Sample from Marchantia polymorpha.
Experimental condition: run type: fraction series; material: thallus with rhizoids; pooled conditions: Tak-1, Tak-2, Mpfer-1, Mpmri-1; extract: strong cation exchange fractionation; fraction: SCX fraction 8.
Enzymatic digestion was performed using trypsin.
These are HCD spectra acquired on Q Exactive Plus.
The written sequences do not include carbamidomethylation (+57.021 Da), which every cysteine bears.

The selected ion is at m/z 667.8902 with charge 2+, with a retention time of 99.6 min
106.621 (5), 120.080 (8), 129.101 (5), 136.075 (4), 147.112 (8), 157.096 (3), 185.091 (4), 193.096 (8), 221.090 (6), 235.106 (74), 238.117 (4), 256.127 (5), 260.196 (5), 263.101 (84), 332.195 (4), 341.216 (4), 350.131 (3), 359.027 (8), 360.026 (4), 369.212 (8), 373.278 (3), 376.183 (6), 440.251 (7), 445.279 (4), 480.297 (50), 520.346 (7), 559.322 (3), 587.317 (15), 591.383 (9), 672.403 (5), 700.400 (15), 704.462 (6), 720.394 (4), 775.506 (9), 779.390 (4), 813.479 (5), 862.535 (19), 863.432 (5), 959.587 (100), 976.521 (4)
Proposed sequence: DFIPSAIAFLLK
Posterior probability: 0.99
Could also be: -
Chemical formula: C66H103N13O16
Share of listed intensity explained: 83%
Backbone bonds with an ion: 10 of 11
Neutral mass: 1333.766 Da
Matched peaks:
959.587	y(9)
263.101	b(2)
235.106	a(2)
480.297	y(9)++
862.535	y(8)
587.317	internal PSAIAF
775.506	y(7)
591.383	y(5)
120.080	imm(F)
147.112	y(1)
369.212	internal IPSA
440.251	internal PSAIA
520.346	y(4)
704.462	y(6)
376.183	b(3)
256.127	internal PSA
260.196	y(2)
129.101	y(1)-H2O
185.091	internal PS
445.279	internal IAFL
332.195	internal IAF
238.117	internal PSA-H2O
373.278	y(3)
157.096	internal PS-CO